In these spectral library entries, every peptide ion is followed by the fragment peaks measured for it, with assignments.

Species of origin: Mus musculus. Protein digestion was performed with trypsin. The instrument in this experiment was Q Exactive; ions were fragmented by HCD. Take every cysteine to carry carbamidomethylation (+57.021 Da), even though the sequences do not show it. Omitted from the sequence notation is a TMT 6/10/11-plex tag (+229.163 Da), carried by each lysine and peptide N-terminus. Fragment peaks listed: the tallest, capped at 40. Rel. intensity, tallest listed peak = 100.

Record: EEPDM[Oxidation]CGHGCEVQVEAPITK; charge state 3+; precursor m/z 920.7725
110.07 40 immonium H
167.09 10
230.17 46 intact tag
331.22 9 a1
359.21 20 b1
376.28 36 y1
460.26 12 a2
477.32 60 y2
488.26 40 b2
555.25 15
560.32 8
569.25 13
587.25 12
590.41 7 y3
597.76 18
663.78 16
677.77 10
678.27 12
687.46 100 y4
695.77 8
700.34 45 b4
728.30 8
728.79 9
742.29 21
742.80 21
758.50 27 y5
760.29 8
774.29 18 b11(2+)
783.37 7 b5-CH4SO
791.83 9
792.33 13
824.33 9
855.86 18
856.36 20
869.53 12 y6-H2O
887.54 23 y6
887.86 7 b13(2+)
943.40 8 b6-CH4SO
986.61 16 y7
1000.42 16 b7-CH4SO
Certainty: 99%

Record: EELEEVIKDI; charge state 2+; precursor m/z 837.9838
173.15 8
176.16 8
186.15 5
188.16 12
230.17 100 intact tag
331.22 28 a1
359.21 42 b1
376.28 8
460.26 18 a2
473.29 8 y6(2+)
488.26 61 b2
491.30 7
573.34 7 a3
586.38 4 y3-H2O
601.34 21 b3
604.39 29 y3
702.39 7 a4
714.92 11 b8(2+)
715.42 12 b8(2+) 13C
717.47 17 y4
730.38 31 b4
772.43 34 b9(2+)
781.44 27
814.49 5
816.54 10 y5
831.43 8 a5
859.43 56 b5
930.50 7 a6
945.59 10 y6
958.49 40 b6
1056.61 4 y7-H2O
1071.58 17 b7
1074.62 10 y7
1187.71 7 y8
1386.74 5
1388.75 6
1389.74 6
1517.83 10
1519.84 9
1520.85 9
Certainty: 99%